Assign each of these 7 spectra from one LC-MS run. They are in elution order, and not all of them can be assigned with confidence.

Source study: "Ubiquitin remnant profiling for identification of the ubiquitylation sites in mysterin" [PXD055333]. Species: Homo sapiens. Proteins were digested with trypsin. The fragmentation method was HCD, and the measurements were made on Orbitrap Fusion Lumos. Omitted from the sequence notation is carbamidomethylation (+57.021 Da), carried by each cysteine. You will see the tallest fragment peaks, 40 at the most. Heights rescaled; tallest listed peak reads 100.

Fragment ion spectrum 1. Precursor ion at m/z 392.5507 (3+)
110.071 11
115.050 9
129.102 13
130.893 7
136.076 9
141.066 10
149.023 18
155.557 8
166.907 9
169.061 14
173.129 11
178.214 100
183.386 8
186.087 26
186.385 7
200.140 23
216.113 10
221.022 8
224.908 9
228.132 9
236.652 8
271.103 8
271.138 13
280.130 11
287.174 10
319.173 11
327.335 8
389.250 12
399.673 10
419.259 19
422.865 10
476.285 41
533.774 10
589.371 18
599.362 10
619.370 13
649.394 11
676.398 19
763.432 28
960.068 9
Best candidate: ANNLSSLSK[GG]K
Probability: 98%
Could also be: none found
Fragment matches:
110.071 11 unassigned
115.050 9 unassigned
129.102 13 y1-18
130.893 7 unassigned
136.076 9 unassigned
141.066 10 unassigned
149.023 18 unassigned
155.557 8 unassigned
166.907 9 unassigned
169.061 14 b2-17
173.129 11 unassigned
178.214 100 unassigned
183.386 8 unassigned
186.087 26 b2
186.385 7 unassigned
200.140 23 unassigned
216.113 10 unassigned
221.022 8 unassigned
224.908 9 unassigned
228.132 9 unassigned
236.652 8 unassigned
271.103 8 unassigned
271.138 13 unassigned
280.130 11 unassigned
287.174 10 unassigned
319.173 11 unassigned
327.335 8 unassigned
389.250 12 y2
399.673 10 unassigned
419.259 19 unassigned
422.865 10 unassigned
476.285 41 y3
533.774 10 unassigned
589.371 18 y4
599.362 10 unassigned
619.370 13 unassigned
649.394 11 unassigned
676.398 19 y5
763.432 28 y6
960.068 9 unassigned

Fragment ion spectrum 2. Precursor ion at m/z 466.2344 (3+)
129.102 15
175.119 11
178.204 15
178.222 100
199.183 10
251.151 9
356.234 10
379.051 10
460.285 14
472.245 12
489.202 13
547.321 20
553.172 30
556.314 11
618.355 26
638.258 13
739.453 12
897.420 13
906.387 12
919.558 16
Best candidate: CYNDLLASAK[GG]K
Probability: 85%
Could also be: none found
Fragment matches:
129.102 15 y1-18
175.119 11 unassigned
178.204 15 unassigned
178.222 100 unassigned
199.183 10 unassigned
251.151 9 unassigned
356.234 10 unassigned
379.051 10 unassigned
460.285 14 y3
472.245 12 unassigned
489.202 13 unassigned
547.321 20 y4
553.172 30 b4
556.314 11 unassigned
618.355 26 y5
638.258 13 unassigned
739.453 12 unassigned
897.420 13 unassigned
906.387 12 unassigned
919.558 16 unassigned

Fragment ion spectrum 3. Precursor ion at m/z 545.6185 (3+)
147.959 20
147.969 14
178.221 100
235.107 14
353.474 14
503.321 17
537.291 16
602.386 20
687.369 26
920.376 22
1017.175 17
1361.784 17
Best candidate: FDGK[GG]NEDLVDKIK
Probability: 90%
Could also be: none found
Fragment matches:
147.959 20 unassigned
147.969 14 unassigned
178.221 100 unassigned
235.107 14 a2
353.474 14 unassigned
503.321 17 y4
537.291 16 y9^2+
602.386 20 y5
687.369 26 unassigned
920.376 22 b7
1017.175 17 unassigned
1361.784 17 unassigned

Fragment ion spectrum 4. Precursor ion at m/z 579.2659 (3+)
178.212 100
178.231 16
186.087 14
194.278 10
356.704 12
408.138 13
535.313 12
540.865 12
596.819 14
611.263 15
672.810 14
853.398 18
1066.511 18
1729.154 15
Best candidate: YDEYVNVK[GG]DFSDK
Probability: 90%
Could also be: none found
Fragment matches:
178.212 100 unassigned
178.231 16 unassigned
186.087 14 unassigned
194.278 10 unassigned
356.704 12 unassigned
408.138 13 b3
535.313 12 unassigned
540.865 12 unassigned
596.819 14 unassigned
611.263 15 y5
672.810 14 unassigned
853.398 18 y6
1066.511 18 y8
1729.154 15 unassigned

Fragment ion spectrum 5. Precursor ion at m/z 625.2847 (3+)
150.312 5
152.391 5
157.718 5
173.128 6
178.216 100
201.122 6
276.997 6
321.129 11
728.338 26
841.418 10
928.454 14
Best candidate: DCK[GG]EADLSLYNEFR
Probability: 60%
Could also be: none found
Fragment matches:
150.312 5 unassigned
152.391 5 unassigned
157.718 5 unassigned
173.128 6 unassigned
178.216 100 unassigned
201.122 6 unassigned
276.997 6 unassigned
321.129 11 unassigned
728.338 26 y5
841.418 10 y6
928.454 14 y7

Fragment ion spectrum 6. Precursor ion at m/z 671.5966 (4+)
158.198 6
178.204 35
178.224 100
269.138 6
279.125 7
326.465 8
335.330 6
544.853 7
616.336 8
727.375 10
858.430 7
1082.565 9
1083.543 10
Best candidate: LQK[GG]EQNLNMQLFSEIHNLQNK
Probability: 60%
Could also be: none found
Fragment matches:
158.198 6 unassigned
178.204 35 unassigned
178.224 100 unassigned
269.138 6 unassigned
279.125 7 unassigned
326.465 8 unassigned
335.330 6 unassigned
544.853 7 unassigned
616.336 8 y5
727.375 10 y12-17^2+
858.430 7 y14^2+
1082.565 9 b8
1083.543 10 unassigned

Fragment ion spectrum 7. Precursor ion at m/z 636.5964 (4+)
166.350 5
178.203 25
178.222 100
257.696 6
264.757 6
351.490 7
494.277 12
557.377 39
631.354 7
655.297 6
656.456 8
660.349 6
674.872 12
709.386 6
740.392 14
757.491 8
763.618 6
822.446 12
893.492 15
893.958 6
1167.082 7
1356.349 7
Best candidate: FESILPRPHASIMFCTVGVLLR
Probability: 60%
Could also be: none found
Fragment matches:
166.350 5 unassigned
178.203 25 unassigned
178.222 100 unassigned
257.696 6 unassigned
264.757 6 unassigned
351.490 7 unassigned
494.277 12 unassigned
557.377 39 y5
631.354 7 unassigned
655.297 6 unassigned
656.456 8 unassigned
660.349 6 unassigned
674.872 12 b12^2+
709.386 6 unassigned
740.392 14 b13^2+
757.491 8 y7
763.618 6 unassigned
822.446 12 unassigned
893.492 15 unassigned
893.958 6 unassigned
1167.082 7 unassigned
1356.349 7 unassigned